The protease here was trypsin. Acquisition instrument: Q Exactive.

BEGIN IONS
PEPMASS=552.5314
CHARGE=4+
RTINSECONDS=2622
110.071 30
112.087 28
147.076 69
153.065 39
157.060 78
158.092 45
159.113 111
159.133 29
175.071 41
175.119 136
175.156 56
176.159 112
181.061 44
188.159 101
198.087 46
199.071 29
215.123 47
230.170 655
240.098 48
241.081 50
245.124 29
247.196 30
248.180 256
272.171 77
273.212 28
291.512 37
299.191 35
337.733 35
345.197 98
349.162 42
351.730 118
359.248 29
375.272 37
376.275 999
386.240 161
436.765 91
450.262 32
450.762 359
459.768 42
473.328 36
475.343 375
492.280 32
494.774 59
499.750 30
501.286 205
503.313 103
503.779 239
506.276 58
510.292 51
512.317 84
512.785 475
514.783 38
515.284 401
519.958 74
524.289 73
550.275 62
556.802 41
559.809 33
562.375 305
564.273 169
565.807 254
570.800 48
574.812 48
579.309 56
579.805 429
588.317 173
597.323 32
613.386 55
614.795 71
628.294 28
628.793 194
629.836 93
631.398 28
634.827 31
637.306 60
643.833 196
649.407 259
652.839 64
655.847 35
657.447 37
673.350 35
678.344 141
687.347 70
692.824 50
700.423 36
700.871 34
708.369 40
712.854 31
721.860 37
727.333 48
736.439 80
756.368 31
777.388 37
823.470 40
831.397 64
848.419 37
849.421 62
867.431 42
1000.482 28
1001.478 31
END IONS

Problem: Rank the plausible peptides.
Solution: [TMT6plex]-DK[TMT6plex]S[Phospho]EEEQSSSSVK[TMT6plex]
Probability: 0.99
Runners-up: none in contention

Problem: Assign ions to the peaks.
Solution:
  147.076 SS-CO internal
  157.060 SS-H2O internal
  175.071 SS internal
  230.170 intact tag
  345.197 b1
  351.730 b2^2
  359.248 y1-NH3
  376.275 y1
  386.240 b3-H3PO4^2
  450.762 b4-H3PO4^2
  475.343 y2
  499.750 b4^2
  515.284 b5-H3PO4^2
  562.375 y3
  564.273 b5^2
  579.805 b6-H3PO4^2
  628.793 b6^2
  631.398 y4-H2O
  643.833 b7-H3PO4^2
  649.407 y4
  687.347 b8-H3PO4^2
  692.824 b7^2
  727.333 b8-H2O^2
  736.439 y5
  823.470 y6
  867.431 b12-H3PO4^2

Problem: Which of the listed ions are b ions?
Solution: b1, b2, b4, b5, b6 and b7.